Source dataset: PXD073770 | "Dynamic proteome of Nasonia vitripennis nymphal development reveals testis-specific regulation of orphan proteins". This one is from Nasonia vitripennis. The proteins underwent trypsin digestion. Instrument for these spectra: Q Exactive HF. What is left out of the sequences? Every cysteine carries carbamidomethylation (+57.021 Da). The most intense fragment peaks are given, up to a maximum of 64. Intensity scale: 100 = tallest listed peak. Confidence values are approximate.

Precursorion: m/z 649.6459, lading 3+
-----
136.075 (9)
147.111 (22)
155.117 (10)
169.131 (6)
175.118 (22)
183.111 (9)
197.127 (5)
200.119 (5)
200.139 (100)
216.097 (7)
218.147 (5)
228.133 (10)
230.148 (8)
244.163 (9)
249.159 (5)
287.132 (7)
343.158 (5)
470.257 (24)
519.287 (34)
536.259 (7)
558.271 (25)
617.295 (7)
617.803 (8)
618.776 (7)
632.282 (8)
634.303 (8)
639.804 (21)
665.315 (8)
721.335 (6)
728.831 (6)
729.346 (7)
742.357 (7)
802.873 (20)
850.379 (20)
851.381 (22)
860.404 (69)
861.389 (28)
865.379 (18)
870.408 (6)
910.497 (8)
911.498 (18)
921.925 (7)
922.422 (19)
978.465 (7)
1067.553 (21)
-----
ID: NIDFQVDHKSEN[+0.9840]EKSR (98%)
Calculated monoisotopic mass: 1945.9130 Da; Backbone bonds with an ion: 10 of 15; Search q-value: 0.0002; Protein match: Apolipophorins (100120378, A0A7M7G5E8); Position in protein: 1845-1860; Organism: Nasonia vitripennis; Precursor neutral mass: 1945.916 Da; Order not shown by the fragments: N1-I2, V6-D7, S10-E11, E13-S15
Peak labels:
-----
136.075 (9) = ?
147.111 (22) = ?
155.117 (10) = ?
169.131 (6) = ?
175.118 (22) = y1
183.111 (9) = ?
197.127 (5) = ?
200.119 (5) = ?
200.139 (100) = a2
216.097 (7) = ?
218.147 (5) = ?
228.133 (10) = b2
230.148 (8) = ?
244.163 (9) = ?
249.159 (5) = ?
287.132 (7) = ?
343.158 (5) = b3
470.257 (24) = ?
519.287 (34) = y4
536.259 (7) = ?
558.271 (25) = y9++
617.295 (7) = y5-NH3
617.803 (8) = ?
618.776 (7) = ?
632.282 (8) = ?
634.303 (8) = y5
639.804 (21) = ?
665.315 (8) = y11++
721.335 (6) = ?
728.831 (6) = ?
729.346 (7) = y12++
742.357 (7) = ?
802.873 (20) = y13++
850.379 (20) = y7
851.381 (22) = y14-H2O++
860.404 (69) = y14++
861.389 (28) = ?
865.379 (18) = ?
870.408 (6) = ?
910.497 (8) = ?
911.498 (18) = ?
921.925 (7) = ?
922.422 (19) = ?
978.465 (7) = y8
1067.553 (21) = ?
-----